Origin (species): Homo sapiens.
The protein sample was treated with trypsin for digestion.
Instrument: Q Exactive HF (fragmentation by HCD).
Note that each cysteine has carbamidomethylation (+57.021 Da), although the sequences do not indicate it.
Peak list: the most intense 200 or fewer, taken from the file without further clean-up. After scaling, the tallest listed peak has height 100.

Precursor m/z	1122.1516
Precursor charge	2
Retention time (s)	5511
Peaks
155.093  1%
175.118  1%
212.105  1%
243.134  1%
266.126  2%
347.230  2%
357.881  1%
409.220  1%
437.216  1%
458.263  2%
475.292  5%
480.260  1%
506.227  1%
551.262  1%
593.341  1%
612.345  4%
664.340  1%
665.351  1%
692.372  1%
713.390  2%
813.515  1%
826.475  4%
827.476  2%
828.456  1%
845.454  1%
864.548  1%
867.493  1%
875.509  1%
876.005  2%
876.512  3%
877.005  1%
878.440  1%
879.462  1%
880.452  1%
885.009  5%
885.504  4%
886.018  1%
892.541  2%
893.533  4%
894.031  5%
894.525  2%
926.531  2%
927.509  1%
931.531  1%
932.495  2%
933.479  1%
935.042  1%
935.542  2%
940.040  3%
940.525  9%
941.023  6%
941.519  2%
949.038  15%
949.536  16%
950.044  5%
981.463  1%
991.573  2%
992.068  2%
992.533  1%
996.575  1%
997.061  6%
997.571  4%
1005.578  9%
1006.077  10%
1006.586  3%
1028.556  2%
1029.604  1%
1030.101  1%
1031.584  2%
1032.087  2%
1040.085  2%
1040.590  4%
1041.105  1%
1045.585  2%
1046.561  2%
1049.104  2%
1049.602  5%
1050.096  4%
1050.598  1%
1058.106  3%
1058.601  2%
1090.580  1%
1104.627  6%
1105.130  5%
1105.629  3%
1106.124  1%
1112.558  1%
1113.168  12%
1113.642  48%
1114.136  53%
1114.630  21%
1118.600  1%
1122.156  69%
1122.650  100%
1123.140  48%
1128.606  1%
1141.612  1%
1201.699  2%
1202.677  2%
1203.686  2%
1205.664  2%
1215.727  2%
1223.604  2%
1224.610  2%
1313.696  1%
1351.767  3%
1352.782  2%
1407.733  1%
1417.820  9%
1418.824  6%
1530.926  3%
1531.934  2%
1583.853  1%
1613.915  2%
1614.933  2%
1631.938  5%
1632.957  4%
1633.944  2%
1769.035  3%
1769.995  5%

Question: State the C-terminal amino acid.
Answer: It is lysine (K).

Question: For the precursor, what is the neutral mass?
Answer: With 1.00728 as the proton mass, (m/z − 1.00728) × 2 = 2242.289 Da.

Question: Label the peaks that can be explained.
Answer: 347.230 [y3], 475.292 [y4], 612.345 [y5], 713.390 [y6], 826.475 [y7], 1028.556 [y9], 1141.612 [y10], 1351.767 [y12], 1029.604 [y19++], 1058.106 [y20++], 892.541 [b9], 1417.820 [b14], 1530.926 [b15], 1631.938 [b16], 1769.035 [b17], 885.009 [b17++], 949.038 [b18++], 1005.578 [b19++], 1049.104 [b20++], 458.263 [y4-NH3], 935.542 [y17-H2O++], 1049.602 [y20-NH3++], 875.509 [b9-NH3], 1613.915 [b16-H2O], 1614.933 [b16-NH3], 876.005 [b17-H2O++], 876.512 [b17-NH3++], 940.040 [b18-H2O++], 940.525 [b18-NH3++], 996.575 [b19-H2O++], 997.061 [b19-NH3++], 1040.085 [b20-H2O++], 1040.590 [b20-NH3++], 864.548 [a9], 1113.642 [precursor-NH3++], 1122.156 [precursor++], 266.126 [internal HQ], 480.260 [internal LTHQ], 827.476 [y7 iso1], 885.504 [b17++ iso1], 941.023 [b18-NH3++ iso1], 941.519 [b18-NH3++ iso2], 949.536 [b18++ iso1], 950.044 [b18++ iso2], 997.571 [b19-NH3++ iso1], 1006.077 [b19++ iso1], 1006.586 [b19++ iso2], 1030.101 [y19++ iso1], 1050.096 [y20-NH3++ iso1], 1050.598 [y20-NH3++ iso2], 1058.601 [y20++ iso1], 1114.136 [precursor-NH3++ iso1], 1114.630 [precursor-NH3++ iso2], 1122.650 [precursor++ iso1], 1352.782 [y12 iso1], 1418.824 [b14 iso1], 1531.934 [b15 iso1]

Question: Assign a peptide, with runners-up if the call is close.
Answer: QGGLGPIRIPLLSDLTHQISK
Certainty: secure